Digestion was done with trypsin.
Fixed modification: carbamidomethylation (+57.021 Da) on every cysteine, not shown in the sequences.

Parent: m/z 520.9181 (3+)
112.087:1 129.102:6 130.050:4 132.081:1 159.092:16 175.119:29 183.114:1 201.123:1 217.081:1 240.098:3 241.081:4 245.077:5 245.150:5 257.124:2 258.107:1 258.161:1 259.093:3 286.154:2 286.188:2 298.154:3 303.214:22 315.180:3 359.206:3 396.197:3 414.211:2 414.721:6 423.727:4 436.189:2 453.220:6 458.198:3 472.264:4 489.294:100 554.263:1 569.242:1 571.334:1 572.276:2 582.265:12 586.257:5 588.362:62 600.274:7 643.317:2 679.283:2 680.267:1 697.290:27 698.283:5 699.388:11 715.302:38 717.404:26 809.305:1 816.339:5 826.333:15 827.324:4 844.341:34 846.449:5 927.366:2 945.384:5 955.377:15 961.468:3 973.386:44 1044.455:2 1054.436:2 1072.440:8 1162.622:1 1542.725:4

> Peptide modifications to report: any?
No reportable modification.

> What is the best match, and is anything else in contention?
EQRGEDEEVWKR 0.99

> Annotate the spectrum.
y1 175.119 | y2 303.214 | y3 489.294 | y3^2 245.150 | y4 588.362 | y5 717.404 | y5^2 359.206 | y6 846.449 | y6^2 423.727 | y7 961.468 | b2 258.107 | b3 414.211 | b5 600.274 | b6 715.302 | b7 844.341 | b8 973.386 | y2-NH3 286.188 | y3-NH3 472.264 | y4-NH3 571.334 | y5-H2O 699.388 | y6-H2O^2 414.721 | y10-H2O^2 643.317 | b2-H2O 240.098 | b2-NH3 241.081 | b3-H2O 396.197 | b4-H2O 453.220 | b5-H2O 582.265 | b6-H2O 697.290 | b7-H2O 826.333 | b7-NH3 827.324 | b8-H2O 955.377 | b9-H2O 1054.436 | a5 572.276 | int(ED-CO) 217.081 | int(ED) 245.077 | int(VW-CO) 258.161 | int(EE) 259.093 | int(VW) 286.154 | int(WK) 315.180 | int(RGED) 458.198 | Imm-R-NH3 112.087 | Imm-W 159.092

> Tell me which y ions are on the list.
y1, y2, y3, y4, y5, y6 and y7.

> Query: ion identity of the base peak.
The peak at m/z 489.294 belongs to y3, i.e. the last 3 residues (WKR), charge 1+.